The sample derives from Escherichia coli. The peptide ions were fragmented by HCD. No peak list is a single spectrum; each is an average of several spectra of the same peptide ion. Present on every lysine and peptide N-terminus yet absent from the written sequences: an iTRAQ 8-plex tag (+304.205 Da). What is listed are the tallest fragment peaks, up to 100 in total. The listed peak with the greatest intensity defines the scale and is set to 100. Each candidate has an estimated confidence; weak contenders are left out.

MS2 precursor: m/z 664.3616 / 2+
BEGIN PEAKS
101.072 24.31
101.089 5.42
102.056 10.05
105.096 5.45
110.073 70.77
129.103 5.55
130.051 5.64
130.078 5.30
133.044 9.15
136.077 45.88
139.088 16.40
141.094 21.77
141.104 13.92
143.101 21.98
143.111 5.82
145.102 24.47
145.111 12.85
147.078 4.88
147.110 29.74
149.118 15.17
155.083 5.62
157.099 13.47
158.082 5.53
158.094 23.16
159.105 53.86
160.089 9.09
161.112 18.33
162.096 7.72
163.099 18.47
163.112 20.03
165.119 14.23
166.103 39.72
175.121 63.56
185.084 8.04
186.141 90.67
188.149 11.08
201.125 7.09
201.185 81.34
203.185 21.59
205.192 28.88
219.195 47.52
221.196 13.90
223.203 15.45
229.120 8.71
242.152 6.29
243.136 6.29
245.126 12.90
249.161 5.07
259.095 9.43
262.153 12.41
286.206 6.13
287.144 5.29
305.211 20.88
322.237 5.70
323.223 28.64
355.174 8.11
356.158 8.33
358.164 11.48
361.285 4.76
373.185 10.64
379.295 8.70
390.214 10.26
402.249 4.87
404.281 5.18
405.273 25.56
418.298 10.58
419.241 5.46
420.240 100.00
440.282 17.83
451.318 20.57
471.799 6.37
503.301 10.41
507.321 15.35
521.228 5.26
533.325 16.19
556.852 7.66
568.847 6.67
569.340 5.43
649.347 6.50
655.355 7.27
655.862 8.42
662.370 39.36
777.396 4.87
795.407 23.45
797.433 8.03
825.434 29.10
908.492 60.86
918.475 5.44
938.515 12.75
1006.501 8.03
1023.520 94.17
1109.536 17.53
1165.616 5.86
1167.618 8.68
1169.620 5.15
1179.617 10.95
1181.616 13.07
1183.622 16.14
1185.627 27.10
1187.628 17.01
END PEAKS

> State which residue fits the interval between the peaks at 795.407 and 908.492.
Here the gap is 113.085, a match for leucine or isoleucine (L/I) with its residue mass of 113.084.

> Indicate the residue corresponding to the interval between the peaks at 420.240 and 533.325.
The spacing of 113.085 matches leucine or isoleucine (L/I), whose residue mass is 113.084.

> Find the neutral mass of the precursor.
1326.709 Da, where the mass equals 2 times (m/z − 1.00728).

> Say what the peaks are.
101.07: imm Q | 102.06: imm E | 136.08: imm Y | 158.09: y1-NH3+ | 175.12: y1+ | 245.13: y2-NH3+ | 262.15: y2+ | 305.21: cleaved tag | 373.19: y3-NH3+ | 390.21: y3+ | 420.24: b1+ | 503.30: y4+ | 533.33: b2+ | 649.35: y5-NH3+ | 655.36: p-H2O++ | 655.86: p-NH3++ | 662.37: b3+ | 777.40: y6-H2O+ | 795.41: y6+ | 797.43: a4+ | 825.43: b4+ | 908.49: y7+ | 938.52: b5+

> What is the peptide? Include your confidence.
DIEYLQSR
Certainty: confident, 99%